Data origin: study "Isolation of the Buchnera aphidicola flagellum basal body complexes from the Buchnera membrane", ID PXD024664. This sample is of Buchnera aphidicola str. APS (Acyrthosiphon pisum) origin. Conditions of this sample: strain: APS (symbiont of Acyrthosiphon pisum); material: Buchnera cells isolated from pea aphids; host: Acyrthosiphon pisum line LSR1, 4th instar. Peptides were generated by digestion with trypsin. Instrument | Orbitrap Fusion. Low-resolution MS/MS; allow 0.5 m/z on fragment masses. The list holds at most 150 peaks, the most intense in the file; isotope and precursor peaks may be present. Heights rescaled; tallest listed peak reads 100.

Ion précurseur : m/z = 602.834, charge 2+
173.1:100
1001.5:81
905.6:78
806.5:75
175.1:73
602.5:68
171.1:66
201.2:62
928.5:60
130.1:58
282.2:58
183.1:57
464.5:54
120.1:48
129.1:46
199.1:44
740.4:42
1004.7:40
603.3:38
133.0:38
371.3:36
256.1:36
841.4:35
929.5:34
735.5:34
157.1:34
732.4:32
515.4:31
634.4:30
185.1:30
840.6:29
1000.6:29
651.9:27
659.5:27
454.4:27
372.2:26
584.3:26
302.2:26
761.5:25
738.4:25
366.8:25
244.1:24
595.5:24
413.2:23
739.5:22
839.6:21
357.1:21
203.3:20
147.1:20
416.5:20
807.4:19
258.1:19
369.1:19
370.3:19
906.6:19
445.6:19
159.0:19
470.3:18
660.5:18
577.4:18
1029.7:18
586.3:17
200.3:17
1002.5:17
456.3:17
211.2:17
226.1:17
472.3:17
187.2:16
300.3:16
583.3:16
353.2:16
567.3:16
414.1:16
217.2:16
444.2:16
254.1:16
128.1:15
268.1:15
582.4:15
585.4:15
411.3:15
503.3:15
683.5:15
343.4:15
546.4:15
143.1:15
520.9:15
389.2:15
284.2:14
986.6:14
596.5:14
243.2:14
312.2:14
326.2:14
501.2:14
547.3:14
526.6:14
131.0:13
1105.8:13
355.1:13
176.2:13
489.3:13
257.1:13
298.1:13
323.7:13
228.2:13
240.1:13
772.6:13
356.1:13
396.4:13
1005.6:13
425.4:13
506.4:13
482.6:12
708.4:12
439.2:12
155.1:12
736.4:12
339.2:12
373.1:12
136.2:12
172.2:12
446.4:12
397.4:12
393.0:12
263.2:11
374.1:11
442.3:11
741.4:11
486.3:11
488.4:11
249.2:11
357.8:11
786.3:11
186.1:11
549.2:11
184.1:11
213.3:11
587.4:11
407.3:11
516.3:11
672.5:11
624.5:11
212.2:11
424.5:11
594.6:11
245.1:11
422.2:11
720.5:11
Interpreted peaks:
147.1: y1 +K
407.3: y3 +ME
464.5: y4 +G
577.4: y5 +I
634.4: y6 +G
735.5: y7 +T
806.5: y8 +A
905.6: y9 +V
1004.7: y10 +V
201.2: b2 +VT
300.3: b3 +V
986.6: y10-H2O
183.1: b2-H2O
282.2: b3-H2O
173.1: a2
736.4: y7 iso1
807.4: y8 iso1
906.6: y9 iso1
1005.6: y10 iso1
Suggested sequence: VTVVATGIGMEK
Assignment confidence: very high
PTMs: none; Intensity explained: 22%; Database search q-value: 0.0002; From protein: Cell division protein FtsZ (ftsZ, P57308); Position in protein: 308-319; Neutral mass: 1203.653 Da; Residues whose order the peaks leave open: V1-T2, M10-E11